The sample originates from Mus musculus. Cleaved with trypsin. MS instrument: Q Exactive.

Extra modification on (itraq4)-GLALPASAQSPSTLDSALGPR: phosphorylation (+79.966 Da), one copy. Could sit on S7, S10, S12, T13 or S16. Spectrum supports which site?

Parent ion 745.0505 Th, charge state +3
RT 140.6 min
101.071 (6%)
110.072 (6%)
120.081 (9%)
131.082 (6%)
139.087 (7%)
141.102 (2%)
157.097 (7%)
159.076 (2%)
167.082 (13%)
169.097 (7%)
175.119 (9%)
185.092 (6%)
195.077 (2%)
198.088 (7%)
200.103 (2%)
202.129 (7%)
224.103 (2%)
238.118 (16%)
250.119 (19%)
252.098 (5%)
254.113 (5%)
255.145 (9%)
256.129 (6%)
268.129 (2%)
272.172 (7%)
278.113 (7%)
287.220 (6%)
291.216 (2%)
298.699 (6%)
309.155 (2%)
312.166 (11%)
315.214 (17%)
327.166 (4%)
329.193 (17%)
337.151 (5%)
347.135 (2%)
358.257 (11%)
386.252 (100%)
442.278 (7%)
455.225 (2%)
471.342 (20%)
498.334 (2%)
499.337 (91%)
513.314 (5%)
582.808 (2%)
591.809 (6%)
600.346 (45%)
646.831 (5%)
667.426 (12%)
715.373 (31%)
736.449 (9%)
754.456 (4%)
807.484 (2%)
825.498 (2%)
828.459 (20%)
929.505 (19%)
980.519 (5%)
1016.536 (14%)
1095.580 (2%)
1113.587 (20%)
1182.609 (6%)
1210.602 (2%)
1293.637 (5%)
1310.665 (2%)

The site is S10, that is, (itraq4)-GLALPASAQS(ph)PSTLDSALGPR. Looking at y_10 at 1016.536 and y_11 at 1113.587, the match is with S10, not with S12. On the basis of b_7 at 754.456 and b_8 at 825.498, the site that fits is S10, not S7. Localization to S10 is in line with y_9 at 929.505, y_10 at 1016.536 and y_11 at 1113.587; localization to T13 is not.

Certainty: firm, 99%
Assigned peaks:
175.119	y_1 +R
272.172	y_2 +P
329.193	y_3 +G
442.278	y_4 +L
513.314	y_5 +A
600.346	y_6 +S
715.373	y_7 +D
828.459	y_8 +L
929.505	y_9 +T
1016.536	y_10 +S
1113.587	y_11 +P
202.129	b_1 +(itraq4)-G
315.214	b_2 +L
386.252	b_3 +A
499.337	b_4 +L
667.426	b_6 +PA
754.456	b_7 +S
825.498	b_8 +A
255.145	y_2-NH3
312.166	y_3-NH3
1095.580	y_11-H2O
1182.609	y_12-H3PO4
591.809	y_12-H3PO4 2+
1310.665	y_13-H3PO4
736.449	b_7-H2O
807.484	b_8-H2O
287.220	a_2
358.257	a_3
471.342	a_4
131.082	internal-AS-CO
141.102	internal-PA-CO
157.097	internal-PS-CO
159.076	internal-AS
167.082	internal-PS-H2O
169.097	internal-PA
185.092	internal-PS
200.103	internal-AQ
238.118	internal-PAS-H2O
256.129	internal-PAS
327.166	internal-PASA
455.225	internal-PASAQ
101.071	immonium Q